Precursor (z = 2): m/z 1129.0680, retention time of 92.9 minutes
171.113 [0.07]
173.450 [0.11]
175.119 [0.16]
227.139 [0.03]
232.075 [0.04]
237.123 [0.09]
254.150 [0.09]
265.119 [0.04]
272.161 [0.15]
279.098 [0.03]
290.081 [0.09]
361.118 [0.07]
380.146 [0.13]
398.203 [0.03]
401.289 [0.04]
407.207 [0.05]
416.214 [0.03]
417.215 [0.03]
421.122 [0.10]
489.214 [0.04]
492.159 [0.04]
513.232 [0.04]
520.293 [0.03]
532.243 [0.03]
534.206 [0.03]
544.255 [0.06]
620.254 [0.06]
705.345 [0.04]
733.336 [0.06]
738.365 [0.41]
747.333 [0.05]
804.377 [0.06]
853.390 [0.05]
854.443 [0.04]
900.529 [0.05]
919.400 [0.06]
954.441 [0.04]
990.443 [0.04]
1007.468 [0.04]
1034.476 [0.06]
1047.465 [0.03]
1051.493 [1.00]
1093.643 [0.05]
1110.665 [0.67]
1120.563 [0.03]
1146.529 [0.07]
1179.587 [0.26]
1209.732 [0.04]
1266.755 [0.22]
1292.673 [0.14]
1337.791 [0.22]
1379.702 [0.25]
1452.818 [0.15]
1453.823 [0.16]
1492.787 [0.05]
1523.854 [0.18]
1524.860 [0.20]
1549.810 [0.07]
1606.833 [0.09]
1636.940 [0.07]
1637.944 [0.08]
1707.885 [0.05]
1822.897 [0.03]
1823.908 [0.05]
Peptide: GLTYDTGGLSLKPTDSMLTMR, 99%
Modified residues: none
Calculated mass: 2256.1130 Da
Mass error: +3.7 ppm
Cleavages seen: 17 of 20
Protein: Probable cytosol aminopeptidase (pepA, Q8RHT8)
Stretches of unproven order: G1-L2, S16-M17, T19-M20
What each peak is:
171.113 [0.07] = b2+
173.450 [0.11] = ?
175.119 [0.16] = y1+
227.139 [0.03] = ?
232.075 [0.04] = ?
237.123 [0.09] = internal TY-CO
254.150 [0.09] = b3-H2O+
265.119 [0.04] = internal TY
272.161 [0.15] = b3+
279.098 [0.03] = internal YD
290.081 [0.09] = ?
361.118 [0.07] = ?
380.146 [0.13] = internal TYD
398.203 [0.03] = ?
401.289 [0.04] = ?
407.207 [0.05] = y3+
416.214 [0.03] = ?
417.215 [0.03] = b4-H2O+
421.122 [0.10] = ?
489.214 [0.04] = ?
492.159 [0.04] = ?
513.232 [0.04] = ?
520.293 [0.03] = y4+
532.243 [0.03] = b5-H2O+
534.206 [0.03] = ?
544.255 [0.06] = ?
620.254 [0.06] = ?
705.345 [0.04] = ?
733.336 [0.06] = ?
738.365 [0.41] = y6+
747.333 [0.05] = b8-H2O+
804.377 [0.06] = ?
853.390 [0.05] = y7+
854.443 [0.04] = y16++
900.529 [0.05] = ?
919.400 [0.06] = ?
954.441 [0.04] = y8+
990.443 [0.04] = ?
1007.468 [0.04] = ?
1034.476 [0.06] = ?
1047.465 [0.03] = ?
1051.493 [1.00] = y9+
1093.643 [0.05] = ?
1110.665 [0.67] = ?
1120.563 [0.03] = ?
1146.529 [0.07] = ?
1179.587 [0.26] = y10+
1209.732 [0.04] = ?
1266.755 [0.22] = ?
1292.673 [0.14] = y11+
1337.791 [0.22] = ?
1379.702 [0.25] = y12+
1452.818 [0.15] = ?
1453.823 [0.16] = ?
1492.787 [0.05] = y13+
1523.854 [0.18] = ?
1524.860 [0.20] = ?
1549.810 [0.07] = y14+
1606.833 [0.09] = y15+
1636.940 [0.07] = ?
1637.944 [0.08] = ?
1707.885 [0.05] = y16+
1822.897 [0.03] = y17+
1823.908 [0.05] = y17+ 13C
Apparently also in the isolation window: KAC[Carbamidomethyl]EMLADAGVPLGNQTVLLR (2+), giving y3+ 401.29, b4+ 489.21, b5+ 620.25, b6+ 733.34, b7+ 804.38, y8+ 900.53, b8+ 919.40, b9+ 990.44, b10+ 1047.47, y10+ 1110.67, b11+ 1146.53, y11+ 1209.73, y12+ 1266.76, y13+ 1337.79, y14+ 1452.82, y15+ 1523.85, y16+ 1636.94

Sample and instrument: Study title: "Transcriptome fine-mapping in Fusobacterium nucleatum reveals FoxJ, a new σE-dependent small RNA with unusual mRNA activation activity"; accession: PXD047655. Sample: Fusobacterium nucleatum subsp. nucleatum ATCC 23726. The sample was digested using trypsin. Tandem mass spectra were obtained on Orbitrap Fusion by means of HCD fragmentation.